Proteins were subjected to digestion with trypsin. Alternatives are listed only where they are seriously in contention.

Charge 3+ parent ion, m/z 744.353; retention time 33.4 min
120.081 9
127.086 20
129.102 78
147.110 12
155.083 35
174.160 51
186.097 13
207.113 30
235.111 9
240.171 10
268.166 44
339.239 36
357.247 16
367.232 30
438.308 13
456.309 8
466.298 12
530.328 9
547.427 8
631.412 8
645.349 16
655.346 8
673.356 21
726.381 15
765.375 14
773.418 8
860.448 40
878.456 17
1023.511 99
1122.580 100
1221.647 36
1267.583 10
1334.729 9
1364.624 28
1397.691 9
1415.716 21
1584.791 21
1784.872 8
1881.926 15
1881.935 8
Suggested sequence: SFDPAEPTYHDETVADVPLK
Estimated confidence: 90%
Backbone bonds with an ion: 6 of 19; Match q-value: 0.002; Neutral mass: 2230.037 Da; Residues whose order the peaks leave open: S1-F2, A5-E6, P7-V17, P18-L19
Assignments: imm(F) (120.08), y1-18 (129.10), y1 (147.11), a2 (207.11), b2 (235.11), y3-18 (339.24), y3 (357.25), y4-18 (438.31), y14 (1584.79), y16 (1784.87), y17 (1881.93)
Probable co-eluting peptide: GPLVVYSQDNGLVK/2 at m/z 744.90, with b2 (155.08), b3 (268.17), b4 (367.23), y5 (530.33), y7 (773.42), y8 (860.45), y9 (1023.51), y10 (1122.58), y11 (1221.65), y12 (1334.73)